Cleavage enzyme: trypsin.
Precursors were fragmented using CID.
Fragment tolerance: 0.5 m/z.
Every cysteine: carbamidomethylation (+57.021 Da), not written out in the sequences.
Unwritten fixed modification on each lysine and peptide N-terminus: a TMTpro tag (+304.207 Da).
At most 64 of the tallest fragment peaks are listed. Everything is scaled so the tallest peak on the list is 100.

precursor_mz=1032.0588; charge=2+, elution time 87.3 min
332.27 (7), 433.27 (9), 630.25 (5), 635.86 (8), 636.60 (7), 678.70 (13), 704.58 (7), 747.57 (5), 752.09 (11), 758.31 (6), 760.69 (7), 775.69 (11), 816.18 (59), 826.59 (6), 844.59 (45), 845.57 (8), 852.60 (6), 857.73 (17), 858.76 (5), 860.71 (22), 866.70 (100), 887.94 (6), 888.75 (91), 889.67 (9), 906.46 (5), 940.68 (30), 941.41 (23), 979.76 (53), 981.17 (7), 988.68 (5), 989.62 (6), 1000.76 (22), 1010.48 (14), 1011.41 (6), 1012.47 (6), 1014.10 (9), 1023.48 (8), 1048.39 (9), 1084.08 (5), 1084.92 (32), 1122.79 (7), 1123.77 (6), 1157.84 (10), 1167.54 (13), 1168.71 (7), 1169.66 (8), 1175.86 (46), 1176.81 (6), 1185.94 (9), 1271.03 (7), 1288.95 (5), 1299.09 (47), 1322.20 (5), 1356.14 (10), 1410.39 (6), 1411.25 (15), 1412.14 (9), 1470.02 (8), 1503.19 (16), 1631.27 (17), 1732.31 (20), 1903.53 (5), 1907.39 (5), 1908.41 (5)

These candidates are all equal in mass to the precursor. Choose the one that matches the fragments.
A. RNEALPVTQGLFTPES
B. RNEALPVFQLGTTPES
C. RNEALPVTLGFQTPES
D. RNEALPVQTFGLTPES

C, i.e. RNEALPVTLGFQTPES. Ion matches (b and y): 14 for A, 13 for B, 19 for C and 13 for D.

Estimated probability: 99%
Labelled peaks: 332.27 (y3), 433.27 (y4), 678.70 (b10(2+)), 704.58 (b3), 747.57 (y7-H2O), 775.69 (b4), 816.18 (b12(2+)), 857.73 (b13-H2O(2+)), 860.71 (y8-H2O or a5), 866.70 (b13(2+)), 888.75 (b5), 889.67 (b5 M+1), 979.76 (y9), 1023.48 (p-H2O(2+)), 1084.92 (b7), 1157.84 (y11-H2O), 1175.86 (y11), 1176.81 (y11 M+1), 1185.94 (b8), 1288.95 (y12), 1299.09 (b9), 1356.14 (b10), 1503.19 (b11), 1631.27 (b12), 1732.31 (b13)